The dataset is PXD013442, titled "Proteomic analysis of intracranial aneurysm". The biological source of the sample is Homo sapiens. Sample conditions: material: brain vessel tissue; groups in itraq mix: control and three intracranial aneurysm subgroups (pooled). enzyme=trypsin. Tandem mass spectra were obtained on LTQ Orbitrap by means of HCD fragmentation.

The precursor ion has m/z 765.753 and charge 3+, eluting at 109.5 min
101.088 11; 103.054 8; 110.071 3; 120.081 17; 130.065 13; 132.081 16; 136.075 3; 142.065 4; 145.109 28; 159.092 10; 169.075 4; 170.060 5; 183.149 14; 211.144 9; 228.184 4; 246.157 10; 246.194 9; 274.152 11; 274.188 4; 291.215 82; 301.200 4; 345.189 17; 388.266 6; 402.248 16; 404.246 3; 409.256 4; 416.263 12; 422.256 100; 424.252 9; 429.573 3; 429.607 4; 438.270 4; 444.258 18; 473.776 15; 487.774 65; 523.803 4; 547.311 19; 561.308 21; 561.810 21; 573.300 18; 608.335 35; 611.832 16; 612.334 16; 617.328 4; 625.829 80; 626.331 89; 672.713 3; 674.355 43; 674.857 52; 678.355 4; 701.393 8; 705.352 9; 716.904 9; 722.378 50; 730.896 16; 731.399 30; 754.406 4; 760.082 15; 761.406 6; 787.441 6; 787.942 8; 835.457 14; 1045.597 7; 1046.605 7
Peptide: (+144.10)-EAVEK(+144.10)EFEPLLNWMK(+144.10)
Match probability: 0.99
PTMs: an iTRAQ 4-plex tag on the N-terminus, an iTRAQ 4-plex tag on K5 and an iTRAQ 4-plex tag on K15 | Molecular formula: C98[13C]9H167N22[15N]3O28S | Theoretical neutral mass: 2294.2346 Da | Bond coverage: 13 of 14 | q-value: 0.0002 | Species: Homo sapiens
Identified fragments: 120.081 -> Imm-F, 145.109 -> whole tag, 159.092 -> Imm-W, 183.149 -> int PL-28, 211.144 -> int PL, 246.157 -> a1, 274.152 -> b1, 274.188 -> y1-17, 291.215 -> y1, 345.189 -> b2, 402.248 -> int EK(+144.10), 404.246 -> y2-18, 416.263 -> a3, 422.256 -> y2, 438.270 -> int PLLN, 444.258 -> b3, 487.774 -> b6^2+, 561.308 -> b7^2+, 561.810 -> b7^2+ iso1, 573.300 -> b4, 608.335 -> y3, 625.829 -> b8^2+, 626.331 -> b8^2+ iso1, 674.355 -> b9^2+, 674.857 -> b9^2+ iso1, 678.355 -> int EK(+144.10)EF, 705.352 -> y4-17, 722.378 -> y4, 730.896 -> b10^2+, 760.082 -> parent-17^3+, 787.441 -> b11^2+, 787.942 -> b11^2+ iso1, 835.457 -> y5, 1045.597 -> y7, 1046.605 -> y7 iso1